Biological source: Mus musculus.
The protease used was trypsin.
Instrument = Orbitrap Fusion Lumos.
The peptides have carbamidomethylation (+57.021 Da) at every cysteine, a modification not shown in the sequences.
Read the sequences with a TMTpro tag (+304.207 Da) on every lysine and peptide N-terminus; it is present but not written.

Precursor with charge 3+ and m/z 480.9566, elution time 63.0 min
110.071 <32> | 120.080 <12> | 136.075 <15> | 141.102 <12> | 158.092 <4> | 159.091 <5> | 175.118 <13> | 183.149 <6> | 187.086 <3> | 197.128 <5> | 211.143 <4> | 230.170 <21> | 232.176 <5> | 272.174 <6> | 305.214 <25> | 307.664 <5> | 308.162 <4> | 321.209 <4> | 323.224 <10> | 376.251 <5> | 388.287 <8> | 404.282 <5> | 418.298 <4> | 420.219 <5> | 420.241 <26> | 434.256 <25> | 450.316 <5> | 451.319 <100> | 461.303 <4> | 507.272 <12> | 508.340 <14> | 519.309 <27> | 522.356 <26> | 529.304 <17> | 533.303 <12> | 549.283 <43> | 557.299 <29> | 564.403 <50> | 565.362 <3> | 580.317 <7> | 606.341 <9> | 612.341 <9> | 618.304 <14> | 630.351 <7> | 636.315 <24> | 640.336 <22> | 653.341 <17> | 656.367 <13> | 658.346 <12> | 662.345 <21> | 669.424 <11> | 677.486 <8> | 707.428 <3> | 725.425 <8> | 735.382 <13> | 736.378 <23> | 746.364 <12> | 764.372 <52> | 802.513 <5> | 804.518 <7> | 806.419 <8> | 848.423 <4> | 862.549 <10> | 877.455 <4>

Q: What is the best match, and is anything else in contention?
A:
#1 EDSQILK (prob. 98%)

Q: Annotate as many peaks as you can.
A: {"451.32": "y1", "764.37": "b4", "564.40": "y2", "549.28": "b2", "305.21": "tag ion", "434.26": "b1", "636.32": "b3", "736.38": "a4", "618.30": "b3-H2O", "746.36": "b4-H2O", "677.49": "y3", "877.46": "b5"}

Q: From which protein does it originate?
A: Structural maintenance of chromosomes flexible hinge domain-containing protein 1 (Smchd1, Q6P5D8), residues 913 to 919.

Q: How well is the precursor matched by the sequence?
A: The error is -0.1 ppm, given a calculated m/z of 480.9566.

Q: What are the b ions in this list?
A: b1, b2, b3, b4 and b5.

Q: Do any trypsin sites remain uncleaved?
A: None.